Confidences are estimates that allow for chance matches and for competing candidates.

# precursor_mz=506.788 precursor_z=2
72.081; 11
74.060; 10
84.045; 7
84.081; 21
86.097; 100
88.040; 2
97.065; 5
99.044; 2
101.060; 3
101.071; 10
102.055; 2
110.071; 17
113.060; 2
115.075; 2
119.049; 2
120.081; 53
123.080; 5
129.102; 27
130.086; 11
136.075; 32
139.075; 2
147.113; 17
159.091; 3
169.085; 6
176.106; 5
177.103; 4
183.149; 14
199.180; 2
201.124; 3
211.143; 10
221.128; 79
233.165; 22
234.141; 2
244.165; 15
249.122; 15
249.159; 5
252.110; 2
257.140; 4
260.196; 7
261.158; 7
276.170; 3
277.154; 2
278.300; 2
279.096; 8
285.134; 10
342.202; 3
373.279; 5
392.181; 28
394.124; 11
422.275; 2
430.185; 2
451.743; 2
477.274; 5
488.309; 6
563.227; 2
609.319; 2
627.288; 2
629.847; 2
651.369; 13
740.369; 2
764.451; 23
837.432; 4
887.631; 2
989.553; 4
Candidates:
  TFLYDLLK (0.99)
Calculated monoisotopic mass: 1011.5641 Da; Bond coverage: 6 of 7; Source protein: Calretinin,Secretagogin,Calbindin,Calbindin-32 (MEDL_10893, A0A8S3QH27); Taxon: Mytilus edulis; Order not shown by the fragments: T1-F2
Ion assignments: 86.10 -> imm(L/I), 221.13 -> a2, 120.08 -> imm(F), 136.08 -> imm(Y), 392.18 -> int. LYD, 129.10 -> y1-18, 764.45 -> y6, 233.17 -> int. FL-28, 84.08 -> imm(K-17), 147.11 -> y1, 249.12 -> b2, 651.37 -> y5, 130.09 -> y1-17, 74.06 -> a1, 279.10 -> int. YD, 261.16 -> int. FL, 260.20 -> y2, 488.31 -> y4, 249.16 -> int. LY-28, 373.28 -> y3, 342.20 -> int. DLL, 88.04 -> imm(D), 277.15 -> int. LY

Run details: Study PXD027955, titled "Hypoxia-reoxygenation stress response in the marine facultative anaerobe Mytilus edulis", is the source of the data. Sampled organism(s): Mytilus edulis. Recorded for this sample: material: digestive gland mitochondria; extract: phosphoprotein enrichment; treatment: normoxic control. Cleaved with trypsin. The spectra were recorded on Q Exactive.